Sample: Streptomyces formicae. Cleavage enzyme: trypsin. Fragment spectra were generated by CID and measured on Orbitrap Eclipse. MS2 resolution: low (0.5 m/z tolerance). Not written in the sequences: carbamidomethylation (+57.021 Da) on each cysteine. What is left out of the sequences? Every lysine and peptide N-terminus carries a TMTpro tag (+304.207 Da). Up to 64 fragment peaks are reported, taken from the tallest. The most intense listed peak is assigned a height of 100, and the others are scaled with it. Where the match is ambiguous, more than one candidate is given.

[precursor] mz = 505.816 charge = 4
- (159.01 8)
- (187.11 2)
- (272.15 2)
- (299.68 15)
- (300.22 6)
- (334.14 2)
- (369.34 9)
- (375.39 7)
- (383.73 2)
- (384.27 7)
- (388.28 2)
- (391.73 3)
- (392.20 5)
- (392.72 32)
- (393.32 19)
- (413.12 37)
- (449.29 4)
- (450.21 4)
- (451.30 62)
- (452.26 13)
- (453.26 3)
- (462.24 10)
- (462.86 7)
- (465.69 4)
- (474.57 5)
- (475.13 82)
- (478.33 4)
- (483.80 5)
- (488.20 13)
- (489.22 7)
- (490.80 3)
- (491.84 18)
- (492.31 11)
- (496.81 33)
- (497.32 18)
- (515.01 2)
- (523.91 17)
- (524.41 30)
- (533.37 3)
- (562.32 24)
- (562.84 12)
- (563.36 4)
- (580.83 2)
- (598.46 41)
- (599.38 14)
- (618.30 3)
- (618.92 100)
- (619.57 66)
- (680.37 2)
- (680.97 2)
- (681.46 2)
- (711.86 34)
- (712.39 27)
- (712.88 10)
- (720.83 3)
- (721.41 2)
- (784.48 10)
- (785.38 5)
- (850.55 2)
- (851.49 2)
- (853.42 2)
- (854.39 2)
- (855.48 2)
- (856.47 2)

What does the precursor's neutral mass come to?
2019.235 Da, where the mass equals 4 times (m/z − 1.00728).

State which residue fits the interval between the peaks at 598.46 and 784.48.
Peak-to-peak difference 186.02; matches tryptophan (W), residue mass 186.08.

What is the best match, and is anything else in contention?
DKASLIWFK [secure]

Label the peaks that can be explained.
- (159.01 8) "immonium W"
- (187.11 2) "?"
- (272.15 2) "?"
- (299.68 15) "y2++"
- (300.22 6) "?"
- (334.14 2) "?"
- (369.34 9) "?"
- (375.39 7) "?"
- (383.73 2) "?"
- (384.27 7) "?"
- (388.28 2) "?"
- (391.73 3) "?"
- (392.20 5) "a1+"
- (392.72 32) "y3++"
- (393.32 19) "?"
- (413.12 37) "?"
- (449.29 4) "y4++"
- (450.21 4) "?"
- (451.30 62) "y1+"
- (452.26 13) "y1+ isotope"
- (453.26 3) "?"
- (462.24 10) "b3++"
- (462.86 7) "?"
- (465.69 4) "?"
- (474.57 5) "?"
- (475.13 82) "?"
- (478.33 4) "?"
- (483.80 5) "?"
- (488.20 13) "?"
- (489.22 7) "?"
- (490.80 3) "?"
- (491.84 18) "?"
- (492.31 11) "?"
- (496.81 33) "?"
- (497.32 18) "?"
- (515.01 2) "?"
- (523.91 17) "?"
- (524.41 30) "?"
- (533.37 3) "?"
- (562.32 24) "b5++"
- (562.84 12) "?"
- (563.36 4) "?"
- (580.83 2) "?"
- (598.46 41) "y2+"
- (599.38 14) "y2+ isotope"
- (618.30 3) "?"
- (618.92 100) "b6++"
- (619.57 66) "?"
- (680.37 2) "?"
- (680.97 2) "?"
- (681.46 2) "?"
- (711.86 34) "b7++"
- (712.39 27) "?"
- (712.88 10) "?"
- (720.83 3) "?"
- (721.41 2) "?"
- (784.48 10) "y3+"
- (785.38 5) "?"
- (850.55 2) "?"
- (851.49 2) "?"
- (853.42 2) "?"
- (854.39 2) "?"
- (855.48 2) "?"
- (856.47 2) "?"

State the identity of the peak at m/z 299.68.
The ion at m/z 299.68 is y2++, corresponding to the last 2 residues (FK), charge 2+.

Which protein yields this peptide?
Neutral metalloproteinase (KY5_5586c, A0A291QGJ2), residues 498 to 506; it is shared, with other genes numbering 1.